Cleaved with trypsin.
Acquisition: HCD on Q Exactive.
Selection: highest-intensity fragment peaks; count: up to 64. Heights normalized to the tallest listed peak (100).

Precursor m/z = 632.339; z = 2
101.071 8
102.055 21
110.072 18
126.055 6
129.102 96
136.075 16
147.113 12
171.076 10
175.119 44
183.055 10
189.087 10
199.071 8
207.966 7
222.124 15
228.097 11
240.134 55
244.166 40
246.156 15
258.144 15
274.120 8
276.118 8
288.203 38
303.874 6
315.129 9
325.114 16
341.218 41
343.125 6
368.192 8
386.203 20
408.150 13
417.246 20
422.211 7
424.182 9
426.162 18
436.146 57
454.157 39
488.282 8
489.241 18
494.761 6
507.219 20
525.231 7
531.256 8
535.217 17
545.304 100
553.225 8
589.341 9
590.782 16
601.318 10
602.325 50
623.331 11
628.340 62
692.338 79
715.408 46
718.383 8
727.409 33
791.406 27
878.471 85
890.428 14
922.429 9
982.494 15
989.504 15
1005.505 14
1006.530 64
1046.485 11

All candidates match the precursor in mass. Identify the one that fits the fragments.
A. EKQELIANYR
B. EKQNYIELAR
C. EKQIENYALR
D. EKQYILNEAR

It is D, EKQYILNEAR. The matched b and y ions number 6 for A, 7 for B, 7 for C and 9 for D.

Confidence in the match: near certain
Ion assignments:
imm. Q	101.071
a1	102.055
imm. Y	136.075
y1	175.119
b2-H2O	240.134
y2	246.156
b2	258.144
internal-NEA	315.129
internal-ILN	341.218
b3-H2O	368.192
b3	386.203
y4	489.241
y8-H2O++	494.761
b4-H2O	531.256
y5	602.325
precursor-H2O++	623.331
y6	715.408
y7	878.471
y8-NH3	989.504
y8	1006.530